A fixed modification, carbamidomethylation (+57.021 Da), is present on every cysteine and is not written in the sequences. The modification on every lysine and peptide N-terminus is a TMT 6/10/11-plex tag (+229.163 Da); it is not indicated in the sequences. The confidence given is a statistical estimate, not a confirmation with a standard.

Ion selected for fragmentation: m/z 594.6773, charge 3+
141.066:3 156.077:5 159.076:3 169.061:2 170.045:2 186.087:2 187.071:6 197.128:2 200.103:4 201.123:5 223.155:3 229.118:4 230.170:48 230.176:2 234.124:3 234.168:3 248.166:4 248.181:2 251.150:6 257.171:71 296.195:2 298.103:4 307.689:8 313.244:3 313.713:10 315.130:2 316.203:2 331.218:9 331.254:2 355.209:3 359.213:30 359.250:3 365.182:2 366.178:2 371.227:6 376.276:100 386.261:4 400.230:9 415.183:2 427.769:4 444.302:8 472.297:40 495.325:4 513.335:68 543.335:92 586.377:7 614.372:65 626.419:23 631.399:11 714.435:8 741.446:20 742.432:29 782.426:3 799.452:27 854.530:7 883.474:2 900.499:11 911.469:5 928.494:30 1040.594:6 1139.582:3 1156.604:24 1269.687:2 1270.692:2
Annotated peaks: 376.276: y1 +K, 513.335: y2 +H, 257.171: y2^2+, 626.419: y3 +L, 313.713: y3^2+, 741.446: y4 +D, 371.227: y4^2+, 854.530: y5 +L, 427.769: y5^2+, 1040.594: y7 +GE, 359.213: b1 +E, 472.297: b2 +L, 543.335: b3 +A, 614.372: b4 +A, 742.432: b5 +Q, 799.452: b6 +G, 928.494: b7 +E, 1156.604: b9 +LD, 1269.687: b10 +L, 359.250: y1-17, 495.325: y2-18, 782.426: b6-17, 911.469: b7-17, 1139.582: b9-17, 331.218: a1, 444.302: a2, 586.377: a4, 714.435: a5, 900.499: a7, 159.076: int(GE-28), 169.061: int(GE-18), 186.087: int(QG), 187.071: int(GE), 200.103: int(AQ), 201.123: int(LD-28), 223.155: int(LH-28), 229.118: int(LD), 251.150: int(LH), 315.130: int(QGE), 366.178: int(DLH), 415.183: int(GELD), 230.170: intact tag, 1270.692: b10 iso1
Best match: ELAAQGELDLHK [almost certain]
Mods: only the fixed ones
Formula: C73[13C]8H134N18[15N]2O24
Precursor mass error: +0.7 ppm
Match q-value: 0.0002
Measured neutral mass: 1781.010 Da
Order not shown by the fragments: none

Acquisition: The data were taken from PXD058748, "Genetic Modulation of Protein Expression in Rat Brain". The sample was sourced from Rattus norvegicus. Sample details: material: whole brain. Enzyme used for proteolysis: trypsin. How were the spectra acquired? On Orbitrap Fusion, using HCD.